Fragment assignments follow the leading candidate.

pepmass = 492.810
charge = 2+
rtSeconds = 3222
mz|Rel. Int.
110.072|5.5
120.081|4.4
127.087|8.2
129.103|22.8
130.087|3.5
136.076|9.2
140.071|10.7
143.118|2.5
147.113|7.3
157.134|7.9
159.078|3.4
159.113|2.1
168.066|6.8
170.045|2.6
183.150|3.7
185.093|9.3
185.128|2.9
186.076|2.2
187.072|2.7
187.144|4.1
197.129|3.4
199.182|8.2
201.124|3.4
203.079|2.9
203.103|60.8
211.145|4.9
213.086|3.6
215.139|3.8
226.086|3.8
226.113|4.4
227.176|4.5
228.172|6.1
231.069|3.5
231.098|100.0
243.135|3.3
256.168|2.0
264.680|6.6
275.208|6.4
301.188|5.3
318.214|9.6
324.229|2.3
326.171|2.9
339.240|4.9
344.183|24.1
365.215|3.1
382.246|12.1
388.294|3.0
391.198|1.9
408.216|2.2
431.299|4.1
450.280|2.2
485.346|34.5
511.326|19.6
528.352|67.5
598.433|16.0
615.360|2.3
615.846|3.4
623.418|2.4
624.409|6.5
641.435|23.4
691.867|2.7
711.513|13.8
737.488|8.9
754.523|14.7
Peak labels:
231.098  b2
528.352  y4
203.103  a2
344.183  b3
641.435  y5
129.103  y1-H2O
511.326  y4-NH3
754.523  y6
382.246  internal PLK[Carbamyl]
318.214  y2
737.488  y6-NH3
199.182  internal IL-CO
147.113  y1
264.680  y4++
624.409  y5-NH3
301.188  y2-NH3
211.145  internal LP
227.176  internal IL
431.299  y3
215.139  internal EI-CO
183.150  internal LP-CO
213.086  b2-H2O
130.087  y1-NH3
243.135  internal EI
326.171  b3-H2O
324.229  internal ILP
256.168  y4-NH3++
Call: TEILPLK[Carbamyl]K
Conf.: high
Could also be: -
Modifications: carbamylation on K7 | Explained intensity: 67% | Source protein: Titin (TTN, A0ABM5EUM0) | Position in protein: 13068-13075 | Organism: Pogona vitticeps | Measured neutral mass: 983.605 Da | Order not fixed by the main ion series: T1-E2

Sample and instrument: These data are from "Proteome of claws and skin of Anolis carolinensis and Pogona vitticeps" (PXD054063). The study's record names Anolis carolinensis and Pogona vitticeps. Sample conditions: material: back skin. enzyme=trypsin. Spectra were recorded on Orbitrap Exploris 480 using HCD fragmentation.